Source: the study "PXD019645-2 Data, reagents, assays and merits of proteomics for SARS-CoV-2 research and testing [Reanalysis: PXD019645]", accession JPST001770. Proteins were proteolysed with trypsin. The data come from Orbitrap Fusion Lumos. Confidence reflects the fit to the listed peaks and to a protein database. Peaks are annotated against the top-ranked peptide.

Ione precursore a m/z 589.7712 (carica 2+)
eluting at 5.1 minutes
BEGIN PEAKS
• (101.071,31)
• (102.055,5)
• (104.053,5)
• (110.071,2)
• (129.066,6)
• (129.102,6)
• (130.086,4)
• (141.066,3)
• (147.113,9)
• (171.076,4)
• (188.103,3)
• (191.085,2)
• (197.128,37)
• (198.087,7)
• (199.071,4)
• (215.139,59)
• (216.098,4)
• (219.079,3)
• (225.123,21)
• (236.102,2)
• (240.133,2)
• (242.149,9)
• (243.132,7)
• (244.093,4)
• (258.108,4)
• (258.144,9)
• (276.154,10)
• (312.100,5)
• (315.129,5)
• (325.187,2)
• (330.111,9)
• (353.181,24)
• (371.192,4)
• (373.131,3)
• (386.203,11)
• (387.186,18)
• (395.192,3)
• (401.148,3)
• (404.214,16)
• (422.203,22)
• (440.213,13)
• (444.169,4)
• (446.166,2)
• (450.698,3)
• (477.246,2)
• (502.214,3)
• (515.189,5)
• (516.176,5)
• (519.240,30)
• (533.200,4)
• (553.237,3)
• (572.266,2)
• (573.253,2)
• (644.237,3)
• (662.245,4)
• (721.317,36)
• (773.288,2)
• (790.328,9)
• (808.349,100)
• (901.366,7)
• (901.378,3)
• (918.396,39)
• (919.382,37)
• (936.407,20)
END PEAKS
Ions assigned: 147.11 (y1), 276.15 (y2), 404.21 (y3), 519.24 (y4), 721.32 (y6), 808.35 (y7), 936.41 (y8), 243.13 (b2), 371.19 (b3), 129.10 (y1-H2O), 130.09 (y1-NH3), 258.14 (y2-H2O), 386.20 (y3-H2O), 387.19 (y3-NH3), 502.21 (y4-NH3), 572.27 (y5-H2O), 573.25 (y5-NH3), 918.40 (y8-H2O), 919.38 (y8-NH3), 225.12 (b2-H2O), 353.18 (b3-H2O), 440.21 (b4-H2O), 102.06 (a1), 215.14 (a2), 188.10 (int. QS-CO), 191.09 (int. SM-CO), 198.09 (int. QS-H2O), 216.10 (int. QS), 219.08 (int. SM), 242.15 (int. LQ), 244.09 (int. DQ), 258.11 (int. QE), 315.13 (int. ADQ), 373.13 (int. DQE), 444.17 (int. ADQE), 446.17 (int. MADQ), 101.07 (Imm-Q), 104.05 (Imm-M)
Rank 1: ELQSMADQEK [99%]
PTMs: none
Formula: C47H79N13O20S
Calculated mass: 1177.5285 Da
Explained intensity: 79%
Backbone bonds with an ion: 7 of 9
Neutral mass: 1177.528 Da
Residues the ladder does not order: E1-L2, M5-A6